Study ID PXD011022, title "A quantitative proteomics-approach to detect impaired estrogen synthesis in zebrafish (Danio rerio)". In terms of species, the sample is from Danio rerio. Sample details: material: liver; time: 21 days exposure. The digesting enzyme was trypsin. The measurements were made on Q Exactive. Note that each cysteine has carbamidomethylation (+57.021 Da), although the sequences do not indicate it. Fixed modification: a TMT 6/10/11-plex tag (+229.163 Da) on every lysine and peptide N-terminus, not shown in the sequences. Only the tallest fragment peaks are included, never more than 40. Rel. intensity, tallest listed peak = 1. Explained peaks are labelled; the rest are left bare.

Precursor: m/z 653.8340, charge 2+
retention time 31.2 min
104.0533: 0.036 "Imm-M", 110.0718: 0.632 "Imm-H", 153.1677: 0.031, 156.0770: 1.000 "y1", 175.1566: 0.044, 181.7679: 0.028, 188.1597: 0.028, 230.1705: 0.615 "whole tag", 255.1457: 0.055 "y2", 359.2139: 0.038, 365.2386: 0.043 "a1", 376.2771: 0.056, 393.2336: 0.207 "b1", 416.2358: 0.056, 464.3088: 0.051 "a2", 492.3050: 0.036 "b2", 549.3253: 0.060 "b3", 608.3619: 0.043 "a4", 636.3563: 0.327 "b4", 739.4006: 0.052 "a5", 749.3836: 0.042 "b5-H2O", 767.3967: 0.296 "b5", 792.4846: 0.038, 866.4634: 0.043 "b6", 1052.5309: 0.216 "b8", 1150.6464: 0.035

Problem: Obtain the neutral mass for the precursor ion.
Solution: The expression (m/z − 1.00728) × 2 evaluates to 1305.653 Da.

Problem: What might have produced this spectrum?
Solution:
1) YVGSMVADVH (0.99)

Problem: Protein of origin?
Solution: Fructose-1,6-bisphosphatase 1a isoform X1 (fbp1a, A0AC58JHQ4), residues 245 to 254; the same sequence is also encoded elsewhere (other genes: 1).